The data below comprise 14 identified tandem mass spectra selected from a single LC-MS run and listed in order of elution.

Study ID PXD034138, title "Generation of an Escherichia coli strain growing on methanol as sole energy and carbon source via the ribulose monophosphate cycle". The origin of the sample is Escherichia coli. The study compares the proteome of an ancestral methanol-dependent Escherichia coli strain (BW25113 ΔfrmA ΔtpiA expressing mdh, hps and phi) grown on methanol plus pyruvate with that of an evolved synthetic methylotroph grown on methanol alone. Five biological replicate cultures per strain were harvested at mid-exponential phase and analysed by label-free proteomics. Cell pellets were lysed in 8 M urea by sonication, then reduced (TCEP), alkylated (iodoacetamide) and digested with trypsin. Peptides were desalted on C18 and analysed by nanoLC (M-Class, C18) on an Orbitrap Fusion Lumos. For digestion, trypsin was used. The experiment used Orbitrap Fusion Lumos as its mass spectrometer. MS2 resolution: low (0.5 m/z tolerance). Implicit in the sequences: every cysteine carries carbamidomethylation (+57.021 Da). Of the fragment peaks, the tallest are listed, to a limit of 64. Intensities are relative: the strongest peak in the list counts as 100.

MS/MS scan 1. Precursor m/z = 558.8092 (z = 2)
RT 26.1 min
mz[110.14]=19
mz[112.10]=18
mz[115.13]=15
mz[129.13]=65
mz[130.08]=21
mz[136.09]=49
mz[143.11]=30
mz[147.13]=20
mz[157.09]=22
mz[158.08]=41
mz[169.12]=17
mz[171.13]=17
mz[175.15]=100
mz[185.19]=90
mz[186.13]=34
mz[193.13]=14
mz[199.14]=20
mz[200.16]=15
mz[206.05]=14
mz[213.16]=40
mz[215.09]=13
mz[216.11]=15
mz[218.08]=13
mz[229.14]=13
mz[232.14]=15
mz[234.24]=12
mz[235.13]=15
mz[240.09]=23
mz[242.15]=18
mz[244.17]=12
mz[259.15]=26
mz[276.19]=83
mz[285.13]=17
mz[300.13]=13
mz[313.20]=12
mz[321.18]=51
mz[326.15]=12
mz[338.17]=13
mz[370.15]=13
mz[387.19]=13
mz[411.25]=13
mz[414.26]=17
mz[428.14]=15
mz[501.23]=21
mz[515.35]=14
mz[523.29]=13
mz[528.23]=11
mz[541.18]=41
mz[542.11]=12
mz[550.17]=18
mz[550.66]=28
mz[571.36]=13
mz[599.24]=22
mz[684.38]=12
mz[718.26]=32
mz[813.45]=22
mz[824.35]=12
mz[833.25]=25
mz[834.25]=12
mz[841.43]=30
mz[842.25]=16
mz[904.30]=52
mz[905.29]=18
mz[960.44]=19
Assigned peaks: {"y1": 175.15, "y2": 276.19, "y9": 960.44, "b2": 244.17, "b4": 414.26, "b5": 528.23, "b6": 599.24, "b8": 841.43, "y1-18": 157.09, "y2-17": 259.15, "y3-18": 387.19, "y4-17": 501.23, "b8-17": 824.35, "a1": 129.13, "a2": 216.11, "y5-18 or a6": 571.36, "b8 13C": 842.25}
Rank 1: RSAVNAIETR (prob. 99%)
Cleavages seen: 7 of 9

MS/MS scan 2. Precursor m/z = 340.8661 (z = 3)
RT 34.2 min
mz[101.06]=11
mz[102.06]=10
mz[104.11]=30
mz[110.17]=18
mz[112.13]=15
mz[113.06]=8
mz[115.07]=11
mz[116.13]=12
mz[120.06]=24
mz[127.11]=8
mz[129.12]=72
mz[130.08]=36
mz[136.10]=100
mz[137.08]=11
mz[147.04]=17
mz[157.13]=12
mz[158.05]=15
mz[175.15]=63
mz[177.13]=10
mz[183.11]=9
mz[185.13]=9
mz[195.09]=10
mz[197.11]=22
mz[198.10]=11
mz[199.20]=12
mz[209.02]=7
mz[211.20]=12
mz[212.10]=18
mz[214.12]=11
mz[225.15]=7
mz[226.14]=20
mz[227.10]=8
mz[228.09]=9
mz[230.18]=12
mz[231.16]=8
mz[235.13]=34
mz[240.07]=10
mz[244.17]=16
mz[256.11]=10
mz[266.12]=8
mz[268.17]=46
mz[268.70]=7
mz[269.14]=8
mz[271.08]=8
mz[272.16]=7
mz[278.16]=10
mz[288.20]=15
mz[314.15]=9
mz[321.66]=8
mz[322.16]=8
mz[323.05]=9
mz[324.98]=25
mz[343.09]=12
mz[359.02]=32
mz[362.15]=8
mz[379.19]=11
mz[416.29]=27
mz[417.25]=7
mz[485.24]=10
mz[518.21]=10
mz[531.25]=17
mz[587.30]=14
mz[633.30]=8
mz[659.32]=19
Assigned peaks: {"y1": 175.15, "y2": 288.20, "y3": 416.29, "y4": 531.25, "y4^2+": 266.12, "y5": 659.32, "b3": 362.15, "y1-18": 157.13, "y1-17": 158.05, "b5-18": 587.30, "a2": 235.13, "imm. Y": 136.10, "y3 13C": 417.25}
Rank 1: VYVQDKLR (prob. 95%)
Cleavages seen: 5 of 7

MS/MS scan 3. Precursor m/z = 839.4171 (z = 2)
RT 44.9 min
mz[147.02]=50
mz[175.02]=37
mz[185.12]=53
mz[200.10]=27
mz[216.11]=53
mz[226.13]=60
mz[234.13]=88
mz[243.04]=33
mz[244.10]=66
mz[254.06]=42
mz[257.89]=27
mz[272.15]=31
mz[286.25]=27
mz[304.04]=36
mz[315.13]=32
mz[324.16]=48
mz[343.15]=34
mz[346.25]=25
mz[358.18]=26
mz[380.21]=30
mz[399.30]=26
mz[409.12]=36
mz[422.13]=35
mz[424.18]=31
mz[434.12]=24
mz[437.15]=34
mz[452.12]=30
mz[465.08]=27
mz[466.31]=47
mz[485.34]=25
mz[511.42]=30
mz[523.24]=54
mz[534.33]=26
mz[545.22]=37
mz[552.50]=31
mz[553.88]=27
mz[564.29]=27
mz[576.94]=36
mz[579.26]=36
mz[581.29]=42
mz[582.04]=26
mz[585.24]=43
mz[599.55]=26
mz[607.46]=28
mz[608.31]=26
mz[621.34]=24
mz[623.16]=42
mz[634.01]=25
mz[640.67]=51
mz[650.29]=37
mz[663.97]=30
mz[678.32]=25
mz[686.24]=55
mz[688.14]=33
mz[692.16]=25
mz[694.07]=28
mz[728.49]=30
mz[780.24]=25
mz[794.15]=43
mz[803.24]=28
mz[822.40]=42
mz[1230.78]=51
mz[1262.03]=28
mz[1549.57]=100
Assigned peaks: {"y1": 147.02, "y2": 234.13, "y4": 422.13, "y5": 523.24, "y6": 686.24, "b2": 200.10, "b3": 315.13, "b8": 780.24, "a4": 358.18}
Rank 1: AKDAAGHELVYTGMSK (prob. 90%)
Cleavages seen: 8 of 15

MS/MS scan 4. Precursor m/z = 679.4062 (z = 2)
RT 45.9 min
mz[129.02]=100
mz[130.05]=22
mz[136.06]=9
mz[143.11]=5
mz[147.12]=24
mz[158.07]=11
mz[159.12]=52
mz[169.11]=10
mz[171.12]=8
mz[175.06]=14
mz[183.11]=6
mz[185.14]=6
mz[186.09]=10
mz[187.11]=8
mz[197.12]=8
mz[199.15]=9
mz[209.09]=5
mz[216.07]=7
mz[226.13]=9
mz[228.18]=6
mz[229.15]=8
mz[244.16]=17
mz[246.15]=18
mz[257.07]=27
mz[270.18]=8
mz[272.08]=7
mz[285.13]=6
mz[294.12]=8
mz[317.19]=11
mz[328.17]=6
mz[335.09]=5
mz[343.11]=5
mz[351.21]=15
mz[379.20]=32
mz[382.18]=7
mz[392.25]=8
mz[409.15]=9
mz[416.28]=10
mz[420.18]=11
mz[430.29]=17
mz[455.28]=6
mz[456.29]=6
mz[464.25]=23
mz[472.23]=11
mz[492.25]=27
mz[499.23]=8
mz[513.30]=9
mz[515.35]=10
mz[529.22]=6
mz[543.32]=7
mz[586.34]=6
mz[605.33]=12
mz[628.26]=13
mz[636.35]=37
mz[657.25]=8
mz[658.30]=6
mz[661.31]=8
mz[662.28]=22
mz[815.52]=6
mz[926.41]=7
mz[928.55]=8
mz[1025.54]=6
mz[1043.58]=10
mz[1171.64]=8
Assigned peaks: {"y1": 147.12, "y2": 246.15, "y3": 317.19, "y4": 416.28, "y5": 515.35, "y7^2+": 351.21, "y8": 815.52, "y9": 928.55, "y10": 1043.58, "y11": 1171.64, "y11^2+": 586.34, "y12^2+": 636.35, "b2": 187.11, "b4": 430.29, "b5": 543.32, "b6": 658.30, "y1-18": 129.02, "y2-18": 228.18, "y2-17": 229.15, "y10-18": 1025.54, "b2-18": 169.11, "a2": 159.12}
Rank 1: SVKDLDGKVVAVK (prob. 99%)
Cleavages seen: 11 of 12

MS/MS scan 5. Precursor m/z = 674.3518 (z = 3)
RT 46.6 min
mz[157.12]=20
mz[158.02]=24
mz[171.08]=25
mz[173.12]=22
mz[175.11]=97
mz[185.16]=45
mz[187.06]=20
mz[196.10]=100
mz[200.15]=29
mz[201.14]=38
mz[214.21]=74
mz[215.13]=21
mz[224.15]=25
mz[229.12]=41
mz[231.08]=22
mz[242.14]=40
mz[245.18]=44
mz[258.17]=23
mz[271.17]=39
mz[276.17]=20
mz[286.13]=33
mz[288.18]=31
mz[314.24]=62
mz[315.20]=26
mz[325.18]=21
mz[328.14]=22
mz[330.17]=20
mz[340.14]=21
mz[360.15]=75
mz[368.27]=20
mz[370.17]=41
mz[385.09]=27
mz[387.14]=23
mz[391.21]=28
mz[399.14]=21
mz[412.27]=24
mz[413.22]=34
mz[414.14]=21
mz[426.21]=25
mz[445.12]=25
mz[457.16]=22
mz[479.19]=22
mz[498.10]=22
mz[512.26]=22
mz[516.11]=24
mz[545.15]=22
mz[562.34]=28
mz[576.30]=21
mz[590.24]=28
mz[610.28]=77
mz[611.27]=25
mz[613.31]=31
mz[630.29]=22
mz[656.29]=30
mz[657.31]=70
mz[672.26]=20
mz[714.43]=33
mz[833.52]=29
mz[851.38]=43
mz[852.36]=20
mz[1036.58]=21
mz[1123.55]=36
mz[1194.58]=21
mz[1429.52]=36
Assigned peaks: {"y1": 175.11, "y2": 276.17, "y3": 413.22, "y4": 512.26, "y5": 613.31, "y6": 714.43, "y7": 851.38, "y7^2+": 426.21, "y9": 1036.58, "y10": 1123.55, "y10^2+": 562.34, "y11": 1194.58, "y11^3+": 399.14, "b2": 242.14, "y1-18": 157.12, "y1-17": 158.02, "y2-18": 258.17, "b2-18": 224.15, "a2": 214.21, "y7 13C": 852.36}
Rank 1: QIIDEDLASGKHTTVHTR (prob. 99%)
Cleavages seen: 11 of 17

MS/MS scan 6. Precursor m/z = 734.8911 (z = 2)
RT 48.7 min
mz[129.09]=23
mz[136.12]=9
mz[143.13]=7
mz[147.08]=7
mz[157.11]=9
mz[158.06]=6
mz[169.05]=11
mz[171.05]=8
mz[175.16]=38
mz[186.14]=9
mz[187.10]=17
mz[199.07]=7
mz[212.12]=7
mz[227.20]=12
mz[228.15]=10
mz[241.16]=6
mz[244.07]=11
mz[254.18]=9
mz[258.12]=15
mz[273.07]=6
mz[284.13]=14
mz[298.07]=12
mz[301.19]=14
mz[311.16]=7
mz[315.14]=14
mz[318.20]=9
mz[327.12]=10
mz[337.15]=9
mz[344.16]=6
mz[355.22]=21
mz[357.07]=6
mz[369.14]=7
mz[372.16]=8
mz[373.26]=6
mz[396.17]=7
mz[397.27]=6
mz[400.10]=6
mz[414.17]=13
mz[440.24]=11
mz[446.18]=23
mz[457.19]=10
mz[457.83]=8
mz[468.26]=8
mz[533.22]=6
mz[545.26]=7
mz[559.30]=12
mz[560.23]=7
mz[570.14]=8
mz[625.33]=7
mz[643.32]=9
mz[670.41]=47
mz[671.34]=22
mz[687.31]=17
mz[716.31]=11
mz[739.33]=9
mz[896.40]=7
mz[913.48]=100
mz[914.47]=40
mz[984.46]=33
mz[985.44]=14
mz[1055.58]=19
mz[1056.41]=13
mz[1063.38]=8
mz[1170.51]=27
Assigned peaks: {"y1": 175.16, "y4": 446.18, "y5": 559.30, "y6": 687.31, "y8": 913.48, "y9": 984.46, "y10": 1055.58, "y11": 1170.51, "b2": 171.05, "b4": 414.17, "y1-18": 157.11, "y2-17": 273.07, "y3-17": 372.16, "y6-17": 670.41, "y8-17": 896.40, "b4-18": 396.17, "b5-17": 468.26, "a2": 143.13, "a7": 625.33, "a5 or y8^2+": 457.19, "y6-17 13C": 671.34, "y8 13C": 914.47, "y9 13C": 985.44, "y10 13C": 1056.41}
Rank 1: LGQDAAPEKLGVDR (prob. 99%)
Cleavages seen: 9 of 13

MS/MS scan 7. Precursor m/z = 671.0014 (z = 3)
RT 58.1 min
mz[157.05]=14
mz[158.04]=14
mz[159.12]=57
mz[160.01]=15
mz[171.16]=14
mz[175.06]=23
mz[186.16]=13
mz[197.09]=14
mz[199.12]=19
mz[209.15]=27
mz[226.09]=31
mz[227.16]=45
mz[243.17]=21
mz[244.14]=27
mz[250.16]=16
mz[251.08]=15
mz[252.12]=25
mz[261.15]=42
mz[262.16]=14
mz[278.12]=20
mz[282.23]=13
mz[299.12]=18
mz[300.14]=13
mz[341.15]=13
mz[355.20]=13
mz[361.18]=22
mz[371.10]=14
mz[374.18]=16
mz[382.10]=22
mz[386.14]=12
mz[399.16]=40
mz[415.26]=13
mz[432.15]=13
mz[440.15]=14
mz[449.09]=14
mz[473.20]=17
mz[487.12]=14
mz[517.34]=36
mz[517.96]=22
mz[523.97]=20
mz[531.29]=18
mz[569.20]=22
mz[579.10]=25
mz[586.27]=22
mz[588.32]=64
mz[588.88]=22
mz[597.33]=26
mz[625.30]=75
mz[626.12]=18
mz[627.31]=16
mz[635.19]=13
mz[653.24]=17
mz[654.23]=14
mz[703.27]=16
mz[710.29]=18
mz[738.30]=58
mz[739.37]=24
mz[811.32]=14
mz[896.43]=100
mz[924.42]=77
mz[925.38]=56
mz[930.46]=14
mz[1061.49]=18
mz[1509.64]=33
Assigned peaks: {"y2": 261.15, "y3": 374.18, "b3": 399.16, "b5": 625.30, "b6": 738.30, "b7": 924.42, "b8": 1061.49, "b8^2+": 531.29, "b9^2+": 588.32, "b12": 1509.64, "y2-17": 244.14, "b2-17": 226.09, "b3-17": 382.10, "a3": 371.10, "a7": 896.43, "b2 or y2-18": 243.17, "imm. W": 159.12, "b5 13C": 626.12, "b6 13C": 739.37, "b7 13C": 925.38}
Rank 1: NQRPELWHNYNGQINK (prob. 99%)
Cleavages seen: 9 of 15

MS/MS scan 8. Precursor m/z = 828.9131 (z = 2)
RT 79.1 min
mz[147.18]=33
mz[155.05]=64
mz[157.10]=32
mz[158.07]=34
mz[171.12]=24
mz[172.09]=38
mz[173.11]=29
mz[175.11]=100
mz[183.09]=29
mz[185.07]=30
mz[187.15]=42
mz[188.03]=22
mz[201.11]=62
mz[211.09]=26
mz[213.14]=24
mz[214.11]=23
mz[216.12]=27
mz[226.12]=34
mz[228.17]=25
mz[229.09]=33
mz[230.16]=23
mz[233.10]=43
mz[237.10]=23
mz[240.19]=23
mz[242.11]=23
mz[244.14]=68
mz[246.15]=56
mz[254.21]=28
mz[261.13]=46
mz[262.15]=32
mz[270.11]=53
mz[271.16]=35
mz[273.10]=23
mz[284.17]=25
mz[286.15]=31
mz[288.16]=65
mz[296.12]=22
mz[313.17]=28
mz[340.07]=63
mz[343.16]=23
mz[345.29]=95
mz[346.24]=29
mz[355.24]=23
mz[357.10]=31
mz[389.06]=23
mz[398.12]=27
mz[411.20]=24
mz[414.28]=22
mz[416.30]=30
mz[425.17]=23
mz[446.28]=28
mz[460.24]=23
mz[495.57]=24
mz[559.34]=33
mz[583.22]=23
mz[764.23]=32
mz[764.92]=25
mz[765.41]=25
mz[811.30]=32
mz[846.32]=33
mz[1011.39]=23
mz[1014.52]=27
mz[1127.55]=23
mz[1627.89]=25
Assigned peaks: {"y1": 175.11, "y7": 846.32, "b2": 254.21, "b7": 811.30, "y1-18": 157.10, "y5-18": 583.22, "b2-17": 237.10, "b4-18": 446.28, "a2": 226.12}
Rank 1: RPLPTMDNMPIESR (prob. 90%)
Cleavages seen: 3 of 13

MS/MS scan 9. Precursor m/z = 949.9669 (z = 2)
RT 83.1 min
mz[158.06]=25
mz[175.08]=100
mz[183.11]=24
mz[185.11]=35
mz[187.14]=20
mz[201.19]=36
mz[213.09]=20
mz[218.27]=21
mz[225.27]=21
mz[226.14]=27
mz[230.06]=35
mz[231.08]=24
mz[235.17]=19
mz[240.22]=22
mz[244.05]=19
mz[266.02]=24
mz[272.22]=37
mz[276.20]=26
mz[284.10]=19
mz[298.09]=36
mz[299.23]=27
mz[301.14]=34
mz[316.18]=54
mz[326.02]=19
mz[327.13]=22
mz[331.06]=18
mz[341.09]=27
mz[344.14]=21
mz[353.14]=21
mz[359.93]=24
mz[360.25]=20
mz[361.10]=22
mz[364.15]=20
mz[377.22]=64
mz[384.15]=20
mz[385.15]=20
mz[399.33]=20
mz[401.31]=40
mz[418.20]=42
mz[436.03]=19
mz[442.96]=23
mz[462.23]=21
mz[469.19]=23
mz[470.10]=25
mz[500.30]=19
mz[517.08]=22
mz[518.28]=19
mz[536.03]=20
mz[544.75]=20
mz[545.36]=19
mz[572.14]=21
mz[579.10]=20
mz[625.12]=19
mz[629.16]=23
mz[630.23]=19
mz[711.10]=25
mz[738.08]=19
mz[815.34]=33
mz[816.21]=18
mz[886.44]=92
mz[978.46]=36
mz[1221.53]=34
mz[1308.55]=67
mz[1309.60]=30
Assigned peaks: {"y1": 175.08, "y3": 361.10, "y4": 418.20, "y8": 815.34, "y9": 978.46, "y11": 1221.53, "y12": 1308.55, "b2": 201.19, "b3": 316.18, "y1-17": 158.06, "y3-17": 344.14, "y5-17": 500.30, "b2-18": 183.11, "b3-18": 298.09, "y8 13C": 816.21, "y12 13C": 1309.60}
Rank 1: LSDFKSNEYANLVGGER (prob. 99%)
Cleavages seen: 9 of 16

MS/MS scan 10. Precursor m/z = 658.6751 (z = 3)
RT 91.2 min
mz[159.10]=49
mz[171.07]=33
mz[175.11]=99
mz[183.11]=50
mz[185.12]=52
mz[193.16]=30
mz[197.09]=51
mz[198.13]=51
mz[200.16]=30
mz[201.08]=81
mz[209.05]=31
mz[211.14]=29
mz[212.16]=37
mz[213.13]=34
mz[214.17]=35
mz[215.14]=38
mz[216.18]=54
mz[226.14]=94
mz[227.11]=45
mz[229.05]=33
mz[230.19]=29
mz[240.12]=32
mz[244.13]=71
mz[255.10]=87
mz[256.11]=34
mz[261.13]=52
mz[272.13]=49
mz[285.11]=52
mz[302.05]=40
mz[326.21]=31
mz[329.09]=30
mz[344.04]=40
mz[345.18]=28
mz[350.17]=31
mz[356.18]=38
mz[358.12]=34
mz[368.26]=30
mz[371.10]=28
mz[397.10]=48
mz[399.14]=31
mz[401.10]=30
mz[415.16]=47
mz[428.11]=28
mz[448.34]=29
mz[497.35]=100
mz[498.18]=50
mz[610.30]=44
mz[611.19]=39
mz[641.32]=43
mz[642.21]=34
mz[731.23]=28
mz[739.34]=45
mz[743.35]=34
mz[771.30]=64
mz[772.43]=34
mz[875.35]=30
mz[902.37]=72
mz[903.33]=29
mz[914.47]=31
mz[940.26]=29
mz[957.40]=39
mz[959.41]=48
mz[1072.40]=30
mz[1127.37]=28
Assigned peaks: {"y1": 175.11, "y2": 272.13, "y4": 497.35, "y5": 610.30, "y8": 959.41, "y12^2+": 731.23, "b3": 285.11, "b7": 771.30, "b10": 1072.40, "y6 or b13^2+": 739.34, "b8 or y7": 902.37, "b7 13C": 772.43}
Rank 1: AGREVEEMIGYEIPKPR (prob. 99%)
Cleavages seen: 9 of 16

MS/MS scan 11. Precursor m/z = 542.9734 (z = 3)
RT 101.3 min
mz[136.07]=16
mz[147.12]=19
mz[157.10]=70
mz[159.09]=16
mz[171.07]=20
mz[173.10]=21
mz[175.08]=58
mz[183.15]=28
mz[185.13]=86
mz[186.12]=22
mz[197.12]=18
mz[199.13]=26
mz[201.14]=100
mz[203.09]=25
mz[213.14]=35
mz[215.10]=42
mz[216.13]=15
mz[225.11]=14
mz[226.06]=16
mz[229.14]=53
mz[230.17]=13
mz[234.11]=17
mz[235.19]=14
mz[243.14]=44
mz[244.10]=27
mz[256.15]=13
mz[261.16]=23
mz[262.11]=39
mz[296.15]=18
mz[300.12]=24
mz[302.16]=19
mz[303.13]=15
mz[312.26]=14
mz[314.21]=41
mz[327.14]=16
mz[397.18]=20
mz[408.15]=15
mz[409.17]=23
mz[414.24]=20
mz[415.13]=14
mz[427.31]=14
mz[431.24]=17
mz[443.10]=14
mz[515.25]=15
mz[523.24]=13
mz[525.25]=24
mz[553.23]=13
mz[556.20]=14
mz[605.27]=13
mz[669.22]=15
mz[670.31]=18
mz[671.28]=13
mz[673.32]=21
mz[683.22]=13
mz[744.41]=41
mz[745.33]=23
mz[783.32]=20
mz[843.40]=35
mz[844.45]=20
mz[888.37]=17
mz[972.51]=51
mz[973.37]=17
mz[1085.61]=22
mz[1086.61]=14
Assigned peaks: {"y1": 175.08, "y2": 303.13, "y3": 431.24, "y5": 673.32, "y6": 744.41, "y7": 843.40, "y8": 972.51, "y9": 1085.61, "b2": 229.14, "b3": 300.12, "y1-18": 157.10, "y3-17": 414.24, "a2": 201.14, "y6 13C": 745.33, "y7 13C": 844.45, "y8 13C": 973.37, "y9 13C": 1086.61}
Rank 1: VEALEIEVAELKQR (prob. 99%)
Cleavages seen: 10 of 13

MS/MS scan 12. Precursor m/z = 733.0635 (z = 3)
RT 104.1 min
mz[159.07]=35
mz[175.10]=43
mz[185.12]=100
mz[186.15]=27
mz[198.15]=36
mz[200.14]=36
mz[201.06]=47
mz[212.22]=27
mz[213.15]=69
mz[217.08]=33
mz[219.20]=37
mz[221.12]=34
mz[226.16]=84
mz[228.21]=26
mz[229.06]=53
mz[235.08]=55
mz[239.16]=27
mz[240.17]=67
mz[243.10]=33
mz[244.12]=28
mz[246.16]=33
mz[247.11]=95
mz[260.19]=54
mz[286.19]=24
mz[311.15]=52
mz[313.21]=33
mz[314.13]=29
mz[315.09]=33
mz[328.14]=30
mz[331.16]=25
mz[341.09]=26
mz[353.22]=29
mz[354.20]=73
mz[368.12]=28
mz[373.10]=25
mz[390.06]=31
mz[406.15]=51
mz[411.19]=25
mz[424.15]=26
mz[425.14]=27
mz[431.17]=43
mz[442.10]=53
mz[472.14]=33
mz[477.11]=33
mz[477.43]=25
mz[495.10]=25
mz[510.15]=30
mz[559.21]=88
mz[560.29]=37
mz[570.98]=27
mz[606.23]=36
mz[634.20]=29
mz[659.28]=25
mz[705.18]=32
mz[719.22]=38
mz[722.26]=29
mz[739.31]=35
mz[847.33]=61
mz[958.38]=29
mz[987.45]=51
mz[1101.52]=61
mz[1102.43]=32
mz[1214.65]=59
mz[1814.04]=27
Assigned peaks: {"y3": 431.17, "y4": 559.21, "y8": 987.45, "y9": 1101.52, "y9^3+": 368.12, "y10": 1214.65, "b2": 213.15, "b4": 472.14, "b11^2+": 606.23, "y2-17": 286.19, "a2": 185.12, "y4 13C": 560.29, "y9 13C": 1102.43}
Rank 1: VLMQAQQALLNAEIDQQRK (prob. 90%)
Cleavages seen: 7 of 18

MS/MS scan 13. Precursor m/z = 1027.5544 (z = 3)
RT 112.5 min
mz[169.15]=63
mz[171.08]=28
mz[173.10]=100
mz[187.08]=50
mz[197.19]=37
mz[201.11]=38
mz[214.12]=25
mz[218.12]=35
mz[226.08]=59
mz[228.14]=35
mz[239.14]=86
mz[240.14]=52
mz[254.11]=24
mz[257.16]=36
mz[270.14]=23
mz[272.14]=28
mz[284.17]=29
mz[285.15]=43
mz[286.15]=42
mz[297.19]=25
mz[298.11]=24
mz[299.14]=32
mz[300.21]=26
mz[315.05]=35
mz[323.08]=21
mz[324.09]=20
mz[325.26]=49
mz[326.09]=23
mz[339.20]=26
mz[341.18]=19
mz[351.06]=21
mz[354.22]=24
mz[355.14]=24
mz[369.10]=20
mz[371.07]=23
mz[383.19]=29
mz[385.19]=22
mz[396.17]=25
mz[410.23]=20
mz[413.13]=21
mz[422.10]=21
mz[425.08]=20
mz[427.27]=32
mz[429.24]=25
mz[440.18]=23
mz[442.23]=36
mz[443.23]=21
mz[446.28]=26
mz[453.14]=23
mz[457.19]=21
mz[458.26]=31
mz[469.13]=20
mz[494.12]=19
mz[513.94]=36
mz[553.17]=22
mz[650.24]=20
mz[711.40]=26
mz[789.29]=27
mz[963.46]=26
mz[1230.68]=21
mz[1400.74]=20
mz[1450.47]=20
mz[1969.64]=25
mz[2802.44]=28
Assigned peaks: {"y2": 218.12, "y4": 446.28, "y11": 1230.68, "y13": 1400.74, "b2": 201.11, "b3": 315.05, "b7": 711.40, "y4-17": 429.24, "b3-18": 297.19, "b4-18": 354.22, "a2": 173.10, "a5": 457.19}
Rank 1: TVNGLEPVQQGEITVDGIVVNDKKTDLAK (prob. 90%)
Cleavages seen: 7 of 28

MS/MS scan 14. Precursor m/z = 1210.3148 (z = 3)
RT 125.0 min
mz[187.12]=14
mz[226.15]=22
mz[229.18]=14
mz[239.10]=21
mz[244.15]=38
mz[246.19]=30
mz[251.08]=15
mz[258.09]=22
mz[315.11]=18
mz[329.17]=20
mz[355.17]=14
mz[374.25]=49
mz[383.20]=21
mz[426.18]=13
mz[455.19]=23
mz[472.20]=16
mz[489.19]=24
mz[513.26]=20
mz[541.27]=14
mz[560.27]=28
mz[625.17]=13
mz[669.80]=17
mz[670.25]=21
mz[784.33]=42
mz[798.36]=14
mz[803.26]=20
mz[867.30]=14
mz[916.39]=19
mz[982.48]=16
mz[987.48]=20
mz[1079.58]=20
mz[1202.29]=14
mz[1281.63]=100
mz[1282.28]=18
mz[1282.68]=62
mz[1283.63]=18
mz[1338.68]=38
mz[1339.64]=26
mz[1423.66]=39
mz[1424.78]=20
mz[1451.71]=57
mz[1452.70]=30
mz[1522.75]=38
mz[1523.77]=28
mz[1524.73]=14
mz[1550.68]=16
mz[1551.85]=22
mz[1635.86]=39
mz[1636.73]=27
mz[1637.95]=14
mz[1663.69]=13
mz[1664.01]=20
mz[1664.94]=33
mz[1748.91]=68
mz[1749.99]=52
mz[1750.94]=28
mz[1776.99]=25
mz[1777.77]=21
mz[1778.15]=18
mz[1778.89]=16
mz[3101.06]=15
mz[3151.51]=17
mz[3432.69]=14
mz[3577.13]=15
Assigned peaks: {"y2": 246.19, "y4": 374.25, "y5": 489.19, "y6": 560.27, "y8": 803.26, "y9": 916.39, "y10": 987.48, "y28^2+": 1423.66, "b6": 541.27, "b7^2+": 315.11, "b8": 784.33, "b11": 1079.58, "b13": 1281.63, "b14": 1338.68, "b14^2+": 669.80, "b15": 1451.71, "b16": 1550.68, "b17": 1664.01, "b18": 1776.99, "y2-17": 229.18, "y5-17": 472.20, "a4": 329.17, "a6": 513.26, "a16": 1522.75, "a17": 1635.86, "b15 13C": 1452.70}
Rank 1: VAGEALSRPVVSDGLVLIHTSNGQLQALNEADGAVK (prob. 90%)
Cleavages seen: 17 of 35